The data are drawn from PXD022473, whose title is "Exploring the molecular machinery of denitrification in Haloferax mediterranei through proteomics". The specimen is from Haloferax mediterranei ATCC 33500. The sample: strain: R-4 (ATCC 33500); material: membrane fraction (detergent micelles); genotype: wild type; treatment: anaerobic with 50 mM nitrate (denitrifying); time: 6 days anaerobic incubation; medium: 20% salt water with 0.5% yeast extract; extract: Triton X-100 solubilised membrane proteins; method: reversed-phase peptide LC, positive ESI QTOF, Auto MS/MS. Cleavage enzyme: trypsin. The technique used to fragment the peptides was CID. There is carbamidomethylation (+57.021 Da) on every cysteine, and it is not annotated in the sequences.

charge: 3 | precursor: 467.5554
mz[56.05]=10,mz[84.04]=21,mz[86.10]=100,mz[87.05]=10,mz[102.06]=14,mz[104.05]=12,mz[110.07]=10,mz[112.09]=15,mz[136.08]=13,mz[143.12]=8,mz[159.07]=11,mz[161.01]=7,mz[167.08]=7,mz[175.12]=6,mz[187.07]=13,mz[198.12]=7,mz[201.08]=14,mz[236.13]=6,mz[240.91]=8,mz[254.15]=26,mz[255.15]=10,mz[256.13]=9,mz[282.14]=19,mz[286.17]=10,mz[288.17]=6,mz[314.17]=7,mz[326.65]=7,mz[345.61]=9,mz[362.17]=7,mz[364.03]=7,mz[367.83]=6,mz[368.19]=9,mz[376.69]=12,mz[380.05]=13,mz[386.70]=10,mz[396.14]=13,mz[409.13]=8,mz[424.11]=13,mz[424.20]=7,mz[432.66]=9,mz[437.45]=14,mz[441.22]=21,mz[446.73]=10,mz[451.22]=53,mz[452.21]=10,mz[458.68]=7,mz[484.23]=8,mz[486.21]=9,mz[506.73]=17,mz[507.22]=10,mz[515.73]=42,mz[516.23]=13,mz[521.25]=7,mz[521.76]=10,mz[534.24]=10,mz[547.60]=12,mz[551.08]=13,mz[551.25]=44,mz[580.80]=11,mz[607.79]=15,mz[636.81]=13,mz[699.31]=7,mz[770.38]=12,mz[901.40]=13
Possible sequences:
#1 EGIAEMSIEHER, 0.99
PTMs: none | Molecular formula: C57H93N17O22S | Calculated mass: 1399.6402 Da | Matched intensity: 50% | Bond coverage: 7 of 11 | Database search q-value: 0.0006
Peak identities: 175.12 = y1 +R | 441.22 = y3 +HE | 770.38 = y6 +SIE | 451.22 = y7++ +M | 515.73 = y8++ +E | 551.25 = y9++ +A | 607.79 = y10++ +I | 187.07 = b2 +EG | 424.20 = y3-NH3 | 376.69 = y6-H2O++ | 506.73 = y8-H2O++ | 507.22 = y8-NH3++ | 282.14 = b3-H2O | 102.06 = a1 | 314.17 = int(IAE) | 84.04 = Imm-E-H2O | 86.10 = Imm-L/I | 104.05 = Imm-M | 110.07 = Imm-H | 112.09 = Imm-R-NH3